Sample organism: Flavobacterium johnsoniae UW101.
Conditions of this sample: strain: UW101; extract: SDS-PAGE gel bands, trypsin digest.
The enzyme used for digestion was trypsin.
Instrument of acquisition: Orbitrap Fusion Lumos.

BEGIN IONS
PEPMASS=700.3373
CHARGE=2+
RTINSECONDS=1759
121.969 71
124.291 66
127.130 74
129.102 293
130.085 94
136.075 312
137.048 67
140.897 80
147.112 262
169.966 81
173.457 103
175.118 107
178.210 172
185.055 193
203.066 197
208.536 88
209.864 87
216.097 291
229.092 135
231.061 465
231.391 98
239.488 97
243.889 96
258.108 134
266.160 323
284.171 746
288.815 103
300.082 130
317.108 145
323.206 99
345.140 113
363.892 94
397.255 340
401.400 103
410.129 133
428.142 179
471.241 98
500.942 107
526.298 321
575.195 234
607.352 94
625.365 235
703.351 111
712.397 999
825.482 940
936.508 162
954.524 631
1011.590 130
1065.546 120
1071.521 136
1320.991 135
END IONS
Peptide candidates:
  DDSQELSVEIHK, probability 99%
Modifications: none
Molecular formula: C58H94N16O24
Mass error: -1.9 ppm
Explained intensity: 69%
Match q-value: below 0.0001
Source protein: ATPase AAA-2 domain protein (Fjoh_2583, A5FGR7)
Position in protein: 830-841
Taxon: Flavobacterium johnsoniae
Order not shown by the fragments: S3-Q4
Interpreted peaks: 129.102 is y(1)-H2O | 130.085 is y(1)-NH3 | 147.112 is y(1) | 203.066 is a(2) | 216.097 is int(SQ) | 231.061 is b(2) | 258.108 is int(QE) | 266.160 is y(2)-H2O | 284.171 is y(2) | 300.082 is b(3)-H2O | 345.140 is int(SQE) | 397.255 is y(3) | 428.142 is b(4)-H2O | 526.298 is y(4) | 575.195 is b(5) | 607.352 is y(5)-H2O | 625.365 is y(5) | 712.397 is y(6) | 825.482 is y(7) | 936.508 is y(8)-H2O | 954.524 is y(8) | 1065.546 is y(9)-NH3